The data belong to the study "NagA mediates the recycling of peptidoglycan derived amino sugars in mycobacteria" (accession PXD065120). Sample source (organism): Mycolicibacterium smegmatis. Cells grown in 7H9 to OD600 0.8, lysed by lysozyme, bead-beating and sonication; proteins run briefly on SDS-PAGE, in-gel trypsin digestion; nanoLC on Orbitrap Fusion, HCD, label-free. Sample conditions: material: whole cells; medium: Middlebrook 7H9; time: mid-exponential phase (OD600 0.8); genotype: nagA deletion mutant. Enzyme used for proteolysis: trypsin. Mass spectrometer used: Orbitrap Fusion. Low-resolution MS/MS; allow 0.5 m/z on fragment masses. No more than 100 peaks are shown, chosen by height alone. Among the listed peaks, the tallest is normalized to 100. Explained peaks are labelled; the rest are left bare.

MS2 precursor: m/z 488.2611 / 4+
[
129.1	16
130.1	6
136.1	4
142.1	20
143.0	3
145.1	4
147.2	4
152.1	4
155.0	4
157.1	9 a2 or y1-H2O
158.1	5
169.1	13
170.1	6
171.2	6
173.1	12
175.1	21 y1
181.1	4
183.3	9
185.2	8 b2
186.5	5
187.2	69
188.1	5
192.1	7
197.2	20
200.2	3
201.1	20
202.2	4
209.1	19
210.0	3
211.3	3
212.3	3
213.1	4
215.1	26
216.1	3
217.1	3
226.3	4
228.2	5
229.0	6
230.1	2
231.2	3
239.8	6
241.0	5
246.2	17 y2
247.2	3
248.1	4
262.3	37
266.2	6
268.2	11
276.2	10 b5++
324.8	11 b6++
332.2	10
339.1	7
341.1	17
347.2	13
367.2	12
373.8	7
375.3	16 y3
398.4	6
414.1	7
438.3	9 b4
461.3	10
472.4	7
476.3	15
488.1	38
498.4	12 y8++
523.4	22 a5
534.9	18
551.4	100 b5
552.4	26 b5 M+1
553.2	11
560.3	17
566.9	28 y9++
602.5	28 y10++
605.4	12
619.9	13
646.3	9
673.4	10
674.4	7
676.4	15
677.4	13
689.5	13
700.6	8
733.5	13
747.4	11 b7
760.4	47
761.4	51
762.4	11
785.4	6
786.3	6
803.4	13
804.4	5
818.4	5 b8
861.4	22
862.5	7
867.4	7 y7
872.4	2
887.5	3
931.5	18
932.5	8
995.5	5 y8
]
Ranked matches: {"ALRPLPVAHKEM[Oxidation]SEEAR": 0.99}
Mods: oxidation on M12
Molecular formula: C83H140N26O26S
Bonds covered: 11 of 16
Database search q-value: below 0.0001